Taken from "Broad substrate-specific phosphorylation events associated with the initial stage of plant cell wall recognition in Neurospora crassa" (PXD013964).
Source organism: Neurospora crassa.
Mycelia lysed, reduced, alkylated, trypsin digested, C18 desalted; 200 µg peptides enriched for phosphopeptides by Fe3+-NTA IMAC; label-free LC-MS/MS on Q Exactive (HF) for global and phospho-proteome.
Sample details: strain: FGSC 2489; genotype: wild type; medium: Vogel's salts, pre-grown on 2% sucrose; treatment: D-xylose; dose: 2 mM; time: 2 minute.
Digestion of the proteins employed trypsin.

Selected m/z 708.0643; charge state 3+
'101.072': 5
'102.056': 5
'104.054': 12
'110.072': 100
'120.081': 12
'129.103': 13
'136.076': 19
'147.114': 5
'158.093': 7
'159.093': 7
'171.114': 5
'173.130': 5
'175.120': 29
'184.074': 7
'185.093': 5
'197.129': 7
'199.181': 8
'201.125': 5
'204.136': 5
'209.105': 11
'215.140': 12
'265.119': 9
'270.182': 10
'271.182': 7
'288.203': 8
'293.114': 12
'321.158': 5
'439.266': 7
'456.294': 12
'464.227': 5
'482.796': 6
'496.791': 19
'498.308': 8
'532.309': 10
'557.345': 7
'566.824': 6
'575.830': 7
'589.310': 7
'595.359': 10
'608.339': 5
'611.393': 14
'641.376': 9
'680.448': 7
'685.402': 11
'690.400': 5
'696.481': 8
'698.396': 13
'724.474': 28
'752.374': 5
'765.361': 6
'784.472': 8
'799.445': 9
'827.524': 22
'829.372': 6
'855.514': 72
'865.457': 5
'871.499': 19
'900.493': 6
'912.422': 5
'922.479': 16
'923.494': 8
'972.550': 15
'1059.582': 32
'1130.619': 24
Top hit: RLVELLMHASTSVQTPALR (99%)
Molecular formula: C92H160N28O27S; Matched intensity: 63%; From protein: Importin subunit alpha (NCU01249, Q1K6K3); Taxon: Neurospora crassa; Precursor neutral mass: 2121.171 Da; Residues the ladder does not order: R1-E4, P16-A17
Fragment matches:
* 101.07 = Imm-Q
* 102.06 = Imm-E
* 104.05 = Imm-M
* 110.07 = Imm-H
* 158.09 = y1-NH3
* 175.12 = y1
* 209.11 = int(HA)
* 288.20 = y2
* 439.27 = y4-NH3
* 456.29 = y4
* 496.79 = b8++
* 498.31 = b4
* 532.31 = b9++
* 557.35 = y5
* 566.82 = b10-H2O++
* 575.83 = b10++
* 611.39 = b5
* 685.40 = y6
* 696.48 = a6
* 724.47 = b6
* 784.47 = y7
* 827.52 = a7
* 855.51 = b7
* 871.50 = y8
* 972.55 = y9
* 1059.58 = y10
* 1130.62 = y11